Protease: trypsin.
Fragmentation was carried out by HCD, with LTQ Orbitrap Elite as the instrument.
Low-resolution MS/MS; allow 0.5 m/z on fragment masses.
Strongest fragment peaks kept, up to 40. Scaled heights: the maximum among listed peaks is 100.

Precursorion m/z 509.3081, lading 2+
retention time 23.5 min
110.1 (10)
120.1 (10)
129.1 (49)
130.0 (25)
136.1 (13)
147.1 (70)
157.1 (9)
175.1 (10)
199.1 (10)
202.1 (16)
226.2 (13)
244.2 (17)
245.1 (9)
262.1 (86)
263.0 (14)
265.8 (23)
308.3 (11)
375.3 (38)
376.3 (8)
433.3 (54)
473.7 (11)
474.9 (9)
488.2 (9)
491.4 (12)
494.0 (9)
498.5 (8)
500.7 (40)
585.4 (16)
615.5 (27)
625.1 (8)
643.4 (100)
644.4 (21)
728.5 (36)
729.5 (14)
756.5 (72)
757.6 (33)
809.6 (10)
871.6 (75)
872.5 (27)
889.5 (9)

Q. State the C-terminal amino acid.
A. K, that is, lysine.

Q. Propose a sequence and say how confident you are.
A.
- RIYPIIDK (prob. 99%)

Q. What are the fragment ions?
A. 129.1 is a1+ | 136.1 is imm(Y) | 147.1 is y1+ | 244.2 is y2-H2O+ | 262.1 is y2+ | 265.8 is b4++ | 375.3 is y3+ | 376.3 is y3+ iso1 | 433.3 is b3+ | 488.2 is y4+ | 500.7 is prec-H2O++ | 585.4 is y5+ | 643.4 is b5+ | 644.4 is b5+ iso1 | 756.5 is b6+ | 757.6 is b6+ iso1 | 871.6 is b7+ | 872.5 is b7+ iso1

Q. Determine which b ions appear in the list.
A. b3, b4, b5, b6 and b7.

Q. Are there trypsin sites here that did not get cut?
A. Missed after R1; count 1.